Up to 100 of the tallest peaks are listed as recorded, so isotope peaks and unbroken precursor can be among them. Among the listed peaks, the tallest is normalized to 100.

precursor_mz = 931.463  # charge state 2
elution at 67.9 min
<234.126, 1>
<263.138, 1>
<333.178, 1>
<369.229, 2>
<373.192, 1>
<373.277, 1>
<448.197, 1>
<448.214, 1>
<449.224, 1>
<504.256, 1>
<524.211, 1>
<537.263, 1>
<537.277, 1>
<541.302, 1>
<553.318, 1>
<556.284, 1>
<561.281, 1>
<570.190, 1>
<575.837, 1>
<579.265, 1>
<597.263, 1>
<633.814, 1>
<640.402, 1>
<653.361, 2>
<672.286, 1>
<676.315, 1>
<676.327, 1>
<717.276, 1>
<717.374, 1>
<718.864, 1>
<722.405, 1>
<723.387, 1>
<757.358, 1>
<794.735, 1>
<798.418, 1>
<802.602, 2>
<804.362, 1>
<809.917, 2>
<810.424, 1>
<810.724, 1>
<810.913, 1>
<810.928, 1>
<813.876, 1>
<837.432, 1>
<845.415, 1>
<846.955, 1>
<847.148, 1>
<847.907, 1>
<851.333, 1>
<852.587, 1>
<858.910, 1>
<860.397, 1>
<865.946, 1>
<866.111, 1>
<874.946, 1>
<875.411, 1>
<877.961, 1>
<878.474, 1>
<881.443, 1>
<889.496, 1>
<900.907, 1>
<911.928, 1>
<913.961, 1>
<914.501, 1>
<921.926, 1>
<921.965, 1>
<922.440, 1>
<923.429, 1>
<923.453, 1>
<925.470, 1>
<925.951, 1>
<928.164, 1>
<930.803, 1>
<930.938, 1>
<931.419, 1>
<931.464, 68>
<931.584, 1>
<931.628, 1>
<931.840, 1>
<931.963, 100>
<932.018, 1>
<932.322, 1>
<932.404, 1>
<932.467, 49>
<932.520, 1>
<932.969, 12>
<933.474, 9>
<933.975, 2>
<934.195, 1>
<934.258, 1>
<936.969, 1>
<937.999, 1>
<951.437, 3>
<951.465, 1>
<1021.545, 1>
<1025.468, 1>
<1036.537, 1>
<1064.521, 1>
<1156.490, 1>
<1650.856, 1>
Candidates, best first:
1. DQPTIDKIFQDLDADK (confidence 90%)
Molecular formula: C81H128N20O30
Share of listed intensity explained: 25%
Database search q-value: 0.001
Precursor neutral mass: 1860.911 Da
Peak annotations:
931.464,prec^2
951.437,y8
809.917,y14^2
810.424,y14^2 iso1
810.928,y14^2 iso2
448.197,y4
922.440,prec-18^2
561.281,y5
333.178,y3
676.315,y6
537.263,b5-18
804.362,y7
1064.521,y9

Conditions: Material from Bos taurus was analysed. The protease used was trypsin. Analysis was carried out on timsTOF Pro.